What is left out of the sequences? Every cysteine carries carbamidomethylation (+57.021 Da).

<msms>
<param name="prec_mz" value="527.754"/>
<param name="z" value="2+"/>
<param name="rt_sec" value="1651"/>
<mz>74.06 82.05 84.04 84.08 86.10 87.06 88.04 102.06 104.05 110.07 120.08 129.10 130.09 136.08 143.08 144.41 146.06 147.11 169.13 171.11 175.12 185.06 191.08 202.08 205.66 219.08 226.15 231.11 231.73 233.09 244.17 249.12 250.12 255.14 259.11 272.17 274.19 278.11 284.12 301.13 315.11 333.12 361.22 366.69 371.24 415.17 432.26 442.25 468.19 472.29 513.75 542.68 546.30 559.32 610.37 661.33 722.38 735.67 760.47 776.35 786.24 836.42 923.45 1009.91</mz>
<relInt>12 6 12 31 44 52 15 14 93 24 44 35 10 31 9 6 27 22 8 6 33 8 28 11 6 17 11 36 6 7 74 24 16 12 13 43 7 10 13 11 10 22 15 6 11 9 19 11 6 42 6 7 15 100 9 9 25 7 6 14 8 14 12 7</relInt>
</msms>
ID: MSNYSTVPR (confidence 0.99)
Molecular formula: C44H71N13O15S
Matched intensity: 44%
From protein: Sulfotransferase (LOC115570925, A0A671VI54)
Position in protein: 230-238
Protein's organism: Sparus aurata
Assignments:
- 559.32: y5
- 104.05: Imm-M
- 87.06: Imm-N
- 272.17: y2
- 472.29: y4
- 175.12: y1
- 136.08: Imm-Y
- 191.08: a2
- 722.38: y6
- 333.12: b3
- 219.08: b2
- 836.42: y7
- 74.06: Imm-T
- 255.14: y2-NH3
- 923.45: y8
- 371.24: y3
- 315.11: b3-H2O

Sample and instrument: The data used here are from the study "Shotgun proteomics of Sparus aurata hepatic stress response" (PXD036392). Source organism: Sparus aurata. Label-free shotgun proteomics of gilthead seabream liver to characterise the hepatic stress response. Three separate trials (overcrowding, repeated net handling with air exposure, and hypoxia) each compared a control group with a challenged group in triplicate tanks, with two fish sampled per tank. Sample conditions: material: liver; trial: net handling; time: 45 days. Enzyme: trypsin. Tandem mass spectra were obtained on Q Exactive.